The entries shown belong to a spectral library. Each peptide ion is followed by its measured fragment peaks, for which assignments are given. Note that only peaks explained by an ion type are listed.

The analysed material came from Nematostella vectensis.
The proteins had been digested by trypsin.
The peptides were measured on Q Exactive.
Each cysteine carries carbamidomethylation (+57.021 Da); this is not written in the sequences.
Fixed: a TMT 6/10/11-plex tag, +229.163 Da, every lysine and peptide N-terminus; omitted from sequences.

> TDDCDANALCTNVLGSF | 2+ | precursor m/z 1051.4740
120.081 51 imm(F)
133.043 188 imm(C(cam))
145.061 43 int. GS
158.092 35 int. AN-CO
166.086 81 y1
171.112 40 int. LG
186.087 95 int. AN
186.123 61 int. NV-CO
214.118 54 int. NV
216.097 126 int. TN
230.170 176 cleaved tag
235.107 123 y2-H2O
244.074 64 int. CT-H2O
253.118 124 y2
258.144 59 int. LGS
262.085 89 int. CT
274.120 79 int. LC
292.129 41 y3-H2O
310.139 29 y3
315.165 112 int. TNV
331.218 29 b1
358.117 70 int. CTN-H2O
376.128 152 int. CTN
405.211 43 y4-H2O
446.244 78 b2
475.195 76 int. CTNV
561.270 155 b3
721.298 64 b4
836.327 343 b5
907.364 348 b6
993.406 41 a7
1021.408 352 b7
1064.446 43 a8
1092.444 999 b8
1177.528 31 a9
1205.527 326 b9
ID confidence: 99%